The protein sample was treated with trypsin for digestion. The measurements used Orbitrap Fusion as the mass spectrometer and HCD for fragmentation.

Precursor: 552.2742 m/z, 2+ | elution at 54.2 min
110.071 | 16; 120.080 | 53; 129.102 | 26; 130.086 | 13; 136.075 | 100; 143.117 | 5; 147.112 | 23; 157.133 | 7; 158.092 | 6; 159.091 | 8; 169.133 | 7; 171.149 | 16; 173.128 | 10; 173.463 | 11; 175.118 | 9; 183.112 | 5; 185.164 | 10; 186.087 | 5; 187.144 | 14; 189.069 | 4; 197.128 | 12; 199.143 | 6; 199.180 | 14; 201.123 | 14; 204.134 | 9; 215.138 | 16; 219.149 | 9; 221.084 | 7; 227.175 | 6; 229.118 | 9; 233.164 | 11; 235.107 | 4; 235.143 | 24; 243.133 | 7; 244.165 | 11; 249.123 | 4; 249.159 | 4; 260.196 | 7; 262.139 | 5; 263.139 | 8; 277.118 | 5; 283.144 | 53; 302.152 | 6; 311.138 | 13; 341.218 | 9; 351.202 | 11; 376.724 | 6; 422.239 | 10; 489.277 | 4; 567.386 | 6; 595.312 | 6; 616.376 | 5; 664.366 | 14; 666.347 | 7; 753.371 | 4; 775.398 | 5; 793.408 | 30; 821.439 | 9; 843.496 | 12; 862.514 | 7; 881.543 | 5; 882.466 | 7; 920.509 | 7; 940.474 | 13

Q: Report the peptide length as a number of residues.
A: The peptide is 9 residues long.

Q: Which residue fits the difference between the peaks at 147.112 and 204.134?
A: The gap amounts to 57.022; the matching residue is glycine (G) at residue mass 57.021.

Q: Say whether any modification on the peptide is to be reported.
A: Negative.

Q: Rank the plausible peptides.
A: YFELEAFGK (99%)

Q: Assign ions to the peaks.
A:
* 120.080 = imm F
* 129.102 = y1-H2O
* 130.086 = y1-NH3
* 136.075 = imm Y
* 147.112 = y1
* 204.134 = y2
* 215.138 = EL-CO internal
* 243.133 = EL internal
* 249.123 = FE-CO internal
* 277.118 = FE internal
* 283.144 = a2
* 311.138 = b2
* 351.202 = y3
* 422.239 = y4
* 664.366 = y6
* 775.398 = y7-H2O
* 793.408 = y7
* 940.474 = y8